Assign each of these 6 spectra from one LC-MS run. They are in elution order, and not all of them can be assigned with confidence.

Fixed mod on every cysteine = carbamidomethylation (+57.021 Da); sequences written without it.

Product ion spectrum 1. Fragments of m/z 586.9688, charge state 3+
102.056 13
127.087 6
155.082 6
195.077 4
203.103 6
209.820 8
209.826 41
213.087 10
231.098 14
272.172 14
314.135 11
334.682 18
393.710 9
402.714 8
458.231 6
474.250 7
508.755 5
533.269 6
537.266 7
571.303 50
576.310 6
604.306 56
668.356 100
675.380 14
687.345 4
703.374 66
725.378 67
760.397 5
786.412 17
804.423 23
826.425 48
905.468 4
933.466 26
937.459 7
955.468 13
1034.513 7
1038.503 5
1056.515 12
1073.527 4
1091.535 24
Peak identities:
ion	m/z
y2	272.17
y4	474.25
y5	571.30
y6	668.36
y6²⁺	334.68
y7	725.38
y8	826.43
y9	955.47
y10	1056.52
b5	533.27
b6	604.31
b7	703.37
b8	804.42
b8²⁺	402.71
b9	933.47
b10	1034.51
b11	1091.54
y9-H2O	937.46
y10-H2O	1038.50
b8-H2O	786.41
b8-H2O²⁺	393.71
b9-H2O²⁺	458.23
b10-H2O²⁺	508.76
b11-H2O	1073.53
b11-H2O²⁺	537.27
a6	576.31
a7	675.38
a9	905.47
int GP-CO	127.09
int GP	155.08
int TT	203.10
int TE-H2O	213.09
int TE	231.10
imm E	102.06
Shortlist:
1. RTTSSAVTETGPPAMPR (99%)
PTMs: none
Precursor error: +6.6 ppm
Taxon: Homo sapiens
Measured neutral mass: 1757.885 Da
Order not shown by the fragments: R1-S5, A14-M15, P16-R17

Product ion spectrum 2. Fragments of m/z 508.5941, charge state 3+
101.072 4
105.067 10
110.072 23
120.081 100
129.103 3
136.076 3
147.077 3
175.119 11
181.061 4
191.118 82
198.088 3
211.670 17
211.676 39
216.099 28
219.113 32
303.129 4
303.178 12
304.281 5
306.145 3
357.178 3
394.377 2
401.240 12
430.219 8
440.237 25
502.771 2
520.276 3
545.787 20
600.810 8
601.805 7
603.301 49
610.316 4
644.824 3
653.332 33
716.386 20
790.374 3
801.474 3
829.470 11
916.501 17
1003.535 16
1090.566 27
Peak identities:
ion	m/z
y1	175.12
y2	303.18
y3	440.24
y4	603.30
y5	716.39
y6	829.47
y7	916.50
y8	1003.54
y9	1090.57
y9²⁺	545.79
y11²⁺	653.33
b2	219.11
b3	306.15
y10-H2O²⁺	600.81
y11-NH3²⁺	644.82
b8-H2O	790.37
a2	191.12
int SQ-H2O	198.09
int SQ	216.10
int SQS	303.13
int SSLI	401.24
imm Q	101.07
imm H	110.07
imm F	120.08
imm Y	136.08
Shortlist:
1. AFSQSSSLIYHQR (99%)
PTMs: none
Precursor error: +5.0 ppm
Taxon: Homo sapiens
Measured neutral mass: 1522.760 Da
Order not shown by the fragments: A1-F2

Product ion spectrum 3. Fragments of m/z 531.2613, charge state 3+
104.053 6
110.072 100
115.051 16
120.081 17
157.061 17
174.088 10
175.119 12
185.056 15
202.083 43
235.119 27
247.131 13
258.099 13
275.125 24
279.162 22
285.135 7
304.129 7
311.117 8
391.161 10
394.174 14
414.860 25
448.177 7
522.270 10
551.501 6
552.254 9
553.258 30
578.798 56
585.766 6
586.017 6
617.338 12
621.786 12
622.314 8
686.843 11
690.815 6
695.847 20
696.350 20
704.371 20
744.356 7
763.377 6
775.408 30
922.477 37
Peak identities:
ion	m/z
y1	175.12
y5	617.34
y6	704.37
y7	775.41
y8	922.48
y10²⁺	578.80
y11²⁺	622.31
y12²⁺	695.85
b2	202.08
y12-H2O²⁺	686.84
y13-NH3²⁺	744.36
b2-NH3	185.06
a2	174.09
int PH	235.12
int HF	285.14
imm H	110.07
imm F	120.08
y12²⁺ iso1	696.35
Shortlist:
1. SNFSPHFASSNQLR (99%)
PTMs: none
Precursor error: +5.1 ppm
Taxon: Homo sapiens
Measured neutral mass: 1590.762 Da
Order not shown by the fragments: S1-N2, P5-H6, S10-L13

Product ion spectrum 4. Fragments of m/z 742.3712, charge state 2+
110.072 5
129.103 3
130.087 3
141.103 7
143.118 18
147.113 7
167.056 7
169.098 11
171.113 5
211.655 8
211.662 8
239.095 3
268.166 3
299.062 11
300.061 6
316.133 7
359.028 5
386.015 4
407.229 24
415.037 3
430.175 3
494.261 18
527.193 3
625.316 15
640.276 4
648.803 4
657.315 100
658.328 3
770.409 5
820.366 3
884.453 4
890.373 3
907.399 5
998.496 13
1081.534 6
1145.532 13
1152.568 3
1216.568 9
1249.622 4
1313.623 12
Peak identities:
ion	m/z
y1	147.11
y3	407.23
y4	494.26
y6	770.41
y7	884.45
y8	998.50
y9	1145.53
y10	1216.57
y11	1313.62
b2	171.11
b3	268.17
y1-H2O	129.10
y1-NH3	130.09
y9-CH4SO	1081.53
y10-CH4SO	1152.57
y11-CH4SO	1249.62
y11-NH3²⁺	648.80
a2	143.12
int PA-CO	141.10
int PA	169.10
int PAM(ox)	316.13
int PAM(ox)N	430.18
Shortlist:
1. GLPAM(ox)NNLYSPYK (98%)
PTMs: oxidation on M5
Precursor error: +6.8 ppm
Taxon: Homo sapiens
Measured neutral mass: 1482.728 Da
Order not shown by the fragments: G1-L2, L8-Y9, P11-Y12

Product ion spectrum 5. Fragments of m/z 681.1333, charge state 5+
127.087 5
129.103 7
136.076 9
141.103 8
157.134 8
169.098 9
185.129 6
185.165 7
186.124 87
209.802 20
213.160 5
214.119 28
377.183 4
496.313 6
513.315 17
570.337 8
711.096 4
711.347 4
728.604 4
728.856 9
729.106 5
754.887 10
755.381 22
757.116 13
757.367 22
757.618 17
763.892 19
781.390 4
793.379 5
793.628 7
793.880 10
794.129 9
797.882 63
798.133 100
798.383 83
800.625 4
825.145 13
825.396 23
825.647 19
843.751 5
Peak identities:
ion	m/z
y5	513.32
y24³⁺	843.75
b2	214.12
b3	377.18
a2	186.12
imm Y	136.08
Shortlist:
1. NVYNASSHSTSGFASTFREDNSSNSLKPGLAR (60%)
2. something else (40%)
Measured neutral mass: 3400.630 Da

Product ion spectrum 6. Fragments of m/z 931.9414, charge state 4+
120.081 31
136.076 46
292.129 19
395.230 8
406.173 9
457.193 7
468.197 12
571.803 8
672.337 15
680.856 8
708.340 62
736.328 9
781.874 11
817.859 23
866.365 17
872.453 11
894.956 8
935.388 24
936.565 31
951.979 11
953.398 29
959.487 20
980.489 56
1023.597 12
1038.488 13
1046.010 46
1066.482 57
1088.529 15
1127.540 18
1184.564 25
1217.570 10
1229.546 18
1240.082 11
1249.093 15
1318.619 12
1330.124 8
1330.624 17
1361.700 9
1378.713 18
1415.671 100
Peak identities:
ion	m/z
y8	936.57
y9	1023.60
y16²⁺	894.96
y17²⁺	951.98
y18²⁺	980.49
y19²⁺	1046.01
y20²⁺	1127.54
y21²⁺	1184.56
y23²⁺	1330.12
b8	866.37
b9	953.40
b10	1066.48
b11	1229.55
b13²⁺	736.33
b14²⁺	817.86
y22-NH3²⁺	1240.08
b9-H2O	935.39
b9-H2O²⁺	468.20
a10	1038.49
int YQ	292.13
int SPPL	395.23
int YQN	406.17
imm F	120.08
imm Y	136.08
y23²⁺ iso1	1330.62
Shortlist:
1. DDRGSYTASIYQNYMGNSFSGYSHSPPLLQVNR (90%)
PTMs: none
Precursor error: +9.5 ppm
Taxon: Homo sapiens
Measured neutral mass: 3723.736 Da
Order not shown by the fragments: D1-A8, S18-H24, P26-R33

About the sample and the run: Organism of origin: Homo sapiens. Sample details: strain: U2OS; material: cells; extract: SUMO-modified peptides enriched; method: Q Exactive HF, fractionated; fraction: fraction 5. Protein digestion was performed with trypsin. Fragmentation was carried out by HCD.